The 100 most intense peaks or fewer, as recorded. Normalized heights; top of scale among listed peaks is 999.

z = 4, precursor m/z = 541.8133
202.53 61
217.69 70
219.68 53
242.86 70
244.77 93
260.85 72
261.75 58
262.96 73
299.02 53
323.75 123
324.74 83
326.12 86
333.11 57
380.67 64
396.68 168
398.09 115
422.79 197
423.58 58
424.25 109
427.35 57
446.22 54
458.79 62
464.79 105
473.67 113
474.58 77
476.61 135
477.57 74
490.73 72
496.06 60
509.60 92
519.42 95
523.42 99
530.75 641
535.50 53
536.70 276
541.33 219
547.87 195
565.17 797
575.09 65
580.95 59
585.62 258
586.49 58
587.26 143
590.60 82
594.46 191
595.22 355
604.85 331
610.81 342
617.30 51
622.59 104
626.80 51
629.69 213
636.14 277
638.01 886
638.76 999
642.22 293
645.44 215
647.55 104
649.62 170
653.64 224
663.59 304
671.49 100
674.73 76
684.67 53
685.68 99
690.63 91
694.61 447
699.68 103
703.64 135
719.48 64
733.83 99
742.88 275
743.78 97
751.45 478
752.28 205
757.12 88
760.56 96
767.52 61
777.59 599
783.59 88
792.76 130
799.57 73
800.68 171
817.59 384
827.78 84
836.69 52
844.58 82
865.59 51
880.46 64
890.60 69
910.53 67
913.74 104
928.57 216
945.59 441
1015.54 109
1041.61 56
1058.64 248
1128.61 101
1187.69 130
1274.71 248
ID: KLPGPAVNLSEIQNVKSELK (confidence 99%)
Elemental formula: C96H166N26O30 | Theoretical neutral mass: 2163.2263 Da | Precursor error: -1.0 ppm | Protein's organism: Pogona vitticeps | Observed mass: 2163.224 Da | Residues whose order the peaks leave open: K1-P3, P5-V7, V15-K20
Annotation: y6 = 703.64; y7 = 817.59; y8 = 945.59; y8(2+) = 473.67; y9 = 1058.64; y10 = 1187.69; y10(2+) = 594.46; y11 = 1274.71; y11(2+) = 638.01; y12(2+) = 694.61; y13(2+) = 751.45; y16(3+) = 590.60; y17(2+) = 913.74; b7 = 663.59; b8 = 777.59; b9 = 890.60; b12(2+) = 610.81; b13(2+) = 674.73; y7-18 = 799.57; y8-17 = 928.57; y9-17 = 1041.61; b7-18 = 645.44; b8-17 = 760.56

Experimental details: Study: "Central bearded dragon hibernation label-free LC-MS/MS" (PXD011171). Sample from Pogona vitticeps. The enzyme used for digestion was trypsin. Measurements were performed with Orbitrap Fusion Lumos as the instrument. Fragment masses are of low resolution, good to about 0.5 m/z.